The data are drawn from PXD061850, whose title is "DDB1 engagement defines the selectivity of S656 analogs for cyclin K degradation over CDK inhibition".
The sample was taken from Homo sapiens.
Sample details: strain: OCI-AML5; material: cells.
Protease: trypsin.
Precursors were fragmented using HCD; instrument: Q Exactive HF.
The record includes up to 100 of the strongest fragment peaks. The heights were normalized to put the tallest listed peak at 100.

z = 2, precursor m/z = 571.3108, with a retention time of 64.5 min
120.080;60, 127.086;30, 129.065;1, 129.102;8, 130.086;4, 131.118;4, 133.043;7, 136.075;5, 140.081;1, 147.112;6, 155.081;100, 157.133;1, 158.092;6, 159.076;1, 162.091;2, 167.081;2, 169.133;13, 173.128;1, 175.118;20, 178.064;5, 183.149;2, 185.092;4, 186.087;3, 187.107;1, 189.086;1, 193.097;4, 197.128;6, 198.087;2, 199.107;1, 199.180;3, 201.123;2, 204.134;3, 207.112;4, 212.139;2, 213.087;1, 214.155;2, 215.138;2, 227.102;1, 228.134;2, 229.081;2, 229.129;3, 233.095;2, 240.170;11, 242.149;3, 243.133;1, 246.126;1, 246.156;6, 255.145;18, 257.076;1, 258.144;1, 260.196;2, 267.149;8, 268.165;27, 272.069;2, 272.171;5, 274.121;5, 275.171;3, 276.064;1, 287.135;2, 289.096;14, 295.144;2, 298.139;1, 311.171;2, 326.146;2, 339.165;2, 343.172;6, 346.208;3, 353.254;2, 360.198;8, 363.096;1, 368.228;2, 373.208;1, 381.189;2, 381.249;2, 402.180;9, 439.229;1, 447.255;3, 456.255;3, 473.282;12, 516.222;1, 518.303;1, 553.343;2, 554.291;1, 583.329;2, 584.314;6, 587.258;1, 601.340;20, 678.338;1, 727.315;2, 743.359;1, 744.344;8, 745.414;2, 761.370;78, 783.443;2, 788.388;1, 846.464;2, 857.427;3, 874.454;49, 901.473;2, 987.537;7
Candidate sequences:
#1 [Delta:H(2)C(2)]-AGIIC[Carbamidomethyl]QLNAR [probable, 85%]
#2 anything else [unlikely, 15%]
From protein: DNA replication licensing factor MCM4 (MCM4, P33991) | Location: 601-610 | Species: Homo sapiens | Observed mass: 1140.607 Da | Stretches of unproven order: A1-G2
Ions assigned: 127.086 a2 | 133.043 immonium C(cam) | 155.081 b2 | 158.092 y1-NH3 | 175.118 y1 | 186.087 internal NA | 214.155 internal QL-CO | 228.134 internal LN | 229.129 y2-NH3 | 240.170 a3 | 242.149 internal QL | 246.126 internal IC[Carbamidomethyl]-CO | 246.156 y2 | 268.165 b3 | 274.121 internal IC[Carbamidomethyl] | 289.096 internal C[Carbamidomethyl]Q | 343.172 y3-NH3 | 353.254 a4 | 360.198 y3 | 381.189 y6 2+ | 381.249 b4 | 402.180 internal IC[Carbamidomethyl]Q | 456.255 y4-NH3 | 473.282 y4 | 516.222 internal C[Carbamidomethyl]QLN | 584.314 y5-NH3 | 601.340 y5 | 744.344 y6-NH3 | 761.370 y6 | 857.427 y7-NH3 | 874.454 y7 | 987.537 y8